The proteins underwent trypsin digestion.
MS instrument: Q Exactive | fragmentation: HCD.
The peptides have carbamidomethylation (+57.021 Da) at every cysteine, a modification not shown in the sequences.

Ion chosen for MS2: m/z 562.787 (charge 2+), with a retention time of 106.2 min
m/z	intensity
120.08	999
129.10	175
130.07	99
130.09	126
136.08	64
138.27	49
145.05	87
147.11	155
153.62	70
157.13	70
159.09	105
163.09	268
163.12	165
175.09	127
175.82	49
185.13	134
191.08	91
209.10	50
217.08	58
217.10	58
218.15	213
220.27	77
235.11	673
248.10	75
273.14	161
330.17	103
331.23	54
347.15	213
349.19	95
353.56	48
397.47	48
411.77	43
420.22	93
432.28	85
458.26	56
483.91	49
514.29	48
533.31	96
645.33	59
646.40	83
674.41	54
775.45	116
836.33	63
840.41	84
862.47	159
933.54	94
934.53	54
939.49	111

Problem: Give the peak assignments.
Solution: 120.08 Imm-F | 129.10 y1-H2O | 130.09 y1-NH3 | 147.11 y1 | 157.13 internal IA-CO | 185.13 internal IA | 217.08 internal SE | 218.15 y2 | 235.11 a2 | 330.17 internal SEL | 349.19 y3 | 420.22 y4 | 533.31 y5 | 646.40 y6 | 775.45 y7 | 862.47 y8

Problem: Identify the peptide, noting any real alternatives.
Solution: DFSELIAMAK
Match confidence: 0.99
Other candidates: -

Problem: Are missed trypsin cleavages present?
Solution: No, none.

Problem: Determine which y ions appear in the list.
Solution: y1, y2, y3, y4, y5, y6, y7 and y8.

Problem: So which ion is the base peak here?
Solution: mz=120.08; ion=Imm-F; description=the immonium ion of phenylalanine